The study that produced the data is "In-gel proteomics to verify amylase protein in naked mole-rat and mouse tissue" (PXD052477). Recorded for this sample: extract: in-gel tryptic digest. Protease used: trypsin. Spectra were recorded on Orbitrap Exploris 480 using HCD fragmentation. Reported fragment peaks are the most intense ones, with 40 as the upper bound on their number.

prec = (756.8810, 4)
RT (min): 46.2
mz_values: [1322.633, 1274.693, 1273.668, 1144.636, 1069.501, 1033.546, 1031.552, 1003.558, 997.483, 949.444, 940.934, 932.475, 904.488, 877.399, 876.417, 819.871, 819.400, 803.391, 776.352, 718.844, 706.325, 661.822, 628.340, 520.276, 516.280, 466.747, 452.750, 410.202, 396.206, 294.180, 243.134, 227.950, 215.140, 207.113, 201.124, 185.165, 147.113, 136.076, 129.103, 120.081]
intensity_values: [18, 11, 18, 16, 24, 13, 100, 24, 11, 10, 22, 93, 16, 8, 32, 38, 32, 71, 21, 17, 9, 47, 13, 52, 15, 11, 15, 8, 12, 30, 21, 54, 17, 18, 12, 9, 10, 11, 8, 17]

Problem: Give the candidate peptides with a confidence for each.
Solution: SFEGRELLVIELSDNPGVHEPGEPEFK 99%

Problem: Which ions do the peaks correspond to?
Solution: 147.113 [y1], 294.180 [y2], 520.276 [y4], 803.391 [y7], 1069.501 [y9], 1322.633 [y12], 661.822 [y12++], 718.844 [y13++], 776.352 [y14++], 819.871 [y15++], 876.417 [y16++], 940.934 [y17++], 997.483 [y18++], 706.325 [b6], 819.400 [b7], 410.202 [b7++], 932.475 [b8], 466.747 [b8++], 1031.552 [b9], 516.280 [b9++], 1144.636 [b10], 1273.668 [b11], 129.103 [y1-H2O], 628.340 [b11-H2O++], 207.113 [a2], 904.488 [a8], 1003.558 [a9], 201.124 [LS internal], 215.140 [EL-CO internal], 243.134 [EL internal], 120.081 [F immonium]

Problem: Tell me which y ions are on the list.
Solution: y1, y2, y4, y7, y9, y12, y13, y14, y15, y16, y17 and y18.